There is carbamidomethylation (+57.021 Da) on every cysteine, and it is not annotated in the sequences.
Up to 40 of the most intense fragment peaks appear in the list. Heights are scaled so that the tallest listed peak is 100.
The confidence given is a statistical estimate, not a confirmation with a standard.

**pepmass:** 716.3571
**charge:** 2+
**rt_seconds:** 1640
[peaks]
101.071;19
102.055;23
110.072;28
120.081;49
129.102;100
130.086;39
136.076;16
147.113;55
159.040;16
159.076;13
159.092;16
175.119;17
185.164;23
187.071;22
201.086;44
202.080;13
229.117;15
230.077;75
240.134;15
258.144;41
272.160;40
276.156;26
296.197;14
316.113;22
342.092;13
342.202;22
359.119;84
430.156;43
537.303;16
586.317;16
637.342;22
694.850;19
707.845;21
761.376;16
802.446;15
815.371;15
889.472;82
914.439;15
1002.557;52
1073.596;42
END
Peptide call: [Carbamyl]-DAEALSQRLEEK [secure, 99%]
Mods: carbamylation on the N-terminus
Calculated mass: 1430.7001 Da
Mass error: -0.3 ppm
Share of listed intensity explained: 72%
Bonds covered: 9 of 11
Species: Homo sapiens
Measured neutral mass: 1430.700 Da
Fragment assignments: immonium Q 101.071; immonium E 102.055; y1-H2O 129.102; y1-NH3 130.086; y1 147.113; b1 159.040; internal AE 201.086; a2 202.080; b2 230.077; y2-H2O 258.144; internal ALS 272.160; y2 276.156; b3 359.119; b4 430.156; y9(2+) 537.303; y11(2+) 637.342; parent-NH3(2+) 707.845; y6 802.446; y7 889.472; b8 914.439; y8 1002.557; y9 1073.596

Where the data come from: This sample is of Homo sapiens origin. The sample: material: lung tissue; clinical group: lung squamous cell carcinoma tumor; method: label-free LC-MS/MS, Q Exactive, basic reversed-phase fractionation; fraction: bRPLC fraction 11. The protease used was trypsin. Acquired with HCD fragmentation.